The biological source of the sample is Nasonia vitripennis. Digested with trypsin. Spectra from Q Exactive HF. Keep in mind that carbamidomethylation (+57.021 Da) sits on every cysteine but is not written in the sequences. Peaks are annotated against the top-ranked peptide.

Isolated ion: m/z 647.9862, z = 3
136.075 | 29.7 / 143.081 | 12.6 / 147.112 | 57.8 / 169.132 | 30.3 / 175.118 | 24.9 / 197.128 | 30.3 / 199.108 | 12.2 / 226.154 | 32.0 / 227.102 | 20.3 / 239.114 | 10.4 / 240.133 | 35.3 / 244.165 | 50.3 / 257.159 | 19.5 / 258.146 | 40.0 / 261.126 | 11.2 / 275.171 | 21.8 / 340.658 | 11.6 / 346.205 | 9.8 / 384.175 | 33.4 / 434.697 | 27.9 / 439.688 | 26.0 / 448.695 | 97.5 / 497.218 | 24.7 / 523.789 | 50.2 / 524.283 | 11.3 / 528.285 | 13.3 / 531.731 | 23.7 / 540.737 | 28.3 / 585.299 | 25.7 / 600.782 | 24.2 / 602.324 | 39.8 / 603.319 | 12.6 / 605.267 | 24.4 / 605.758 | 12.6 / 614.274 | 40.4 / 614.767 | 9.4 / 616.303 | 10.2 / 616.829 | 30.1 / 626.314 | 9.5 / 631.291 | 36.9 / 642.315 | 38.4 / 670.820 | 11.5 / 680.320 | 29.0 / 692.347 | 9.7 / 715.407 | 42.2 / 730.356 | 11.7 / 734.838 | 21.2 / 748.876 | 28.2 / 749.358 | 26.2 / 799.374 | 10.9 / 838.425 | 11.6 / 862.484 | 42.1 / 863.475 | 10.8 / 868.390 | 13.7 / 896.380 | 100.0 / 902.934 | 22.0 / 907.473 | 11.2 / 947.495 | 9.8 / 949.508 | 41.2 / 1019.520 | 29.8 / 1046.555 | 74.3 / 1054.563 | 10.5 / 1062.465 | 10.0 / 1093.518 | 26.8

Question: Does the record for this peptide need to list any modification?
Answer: No reportable modification.

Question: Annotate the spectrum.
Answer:
147.112: y1
275.171: y2
346.205: y3
602.324: y5
715.407: y6
862.484: y7
949.508: y8
1046.555: y9
523.789: y9^2
838.425: y14^2
902.934: y15^2
680.320: b5
340.658: b5^2
384.175: b6^2
896.380: b7
448.695: b7^2
497.218: b8^2
540.737: b9^2
614.274: b10^2
670.820: b11^2
734.838: b12^2
257.159: y2-18
258.146: y2-17
585.299: y5-17
439.688: b7-18^2
1062.465: b9-18
531.731: b9-18^2
605.267: b10-18^2
605.758: b10-17^2
239.114: a2
868.390: a7
642.315: parent-17^3
199.108: internal-EP-28
227.102: internal-EP

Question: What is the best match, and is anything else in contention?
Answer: HERQESEPSFLQQAQK
Est. probability: 99%